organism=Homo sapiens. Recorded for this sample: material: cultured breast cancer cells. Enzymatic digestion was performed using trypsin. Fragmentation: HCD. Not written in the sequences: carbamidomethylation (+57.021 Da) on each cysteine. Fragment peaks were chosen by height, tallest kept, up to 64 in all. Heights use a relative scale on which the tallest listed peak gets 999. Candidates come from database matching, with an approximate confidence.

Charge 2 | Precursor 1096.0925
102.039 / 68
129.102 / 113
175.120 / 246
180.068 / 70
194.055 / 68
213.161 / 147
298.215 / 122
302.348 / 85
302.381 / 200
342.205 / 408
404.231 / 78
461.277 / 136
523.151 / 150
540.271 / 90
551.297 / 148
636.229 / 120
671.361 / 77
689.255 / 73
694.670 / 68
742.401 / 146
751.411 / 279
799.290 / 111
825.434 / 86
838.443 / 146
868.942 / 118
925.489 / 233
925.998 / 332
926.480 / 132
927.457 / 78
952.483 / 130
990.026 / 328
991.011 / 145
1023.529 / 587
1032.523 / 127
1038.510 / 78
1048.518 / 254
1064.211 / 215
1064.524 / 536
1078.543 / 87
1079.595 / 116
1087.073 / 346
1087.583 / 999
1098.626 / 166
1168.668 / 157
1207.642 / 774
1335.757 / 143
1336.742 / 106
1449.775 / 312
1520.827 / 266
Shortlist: {"IVELSEANKLAANSSLFTQR": "99%"}
Modified residues: none; Formula: C95H159N27O32; Calculated monoisotopic mass: 2190.1644 Da; Mass error: +2.7 ppm; Share of listed intensity explained: 66%; Source protein: Citron Rho-interacting kinase (CIT, O14578)
Peak labels:
parent-NH3++ 1087.58
y(11) 1207.64
y(9) 1023.53
b(3) 342.21
parent-H2O++ 1087.07
y(17)++ isotope 926.00
y(18)++ 990.03
y(13) 1449.78
y(6) 751.41
y(14) 1520.83
y(1) 175.12
y(17)++ 925.49
b(11) 1168.67
y(4) 551.30
b(2) 213.16
b(7) 742.40
y(7) 838.44
y(12) 1335.76
y(8) 952.48
y(16)++ 868.94
b(10)-H2O 1079.60
y(15)++ 825.43
y(3) 404.23
b(6) 671.36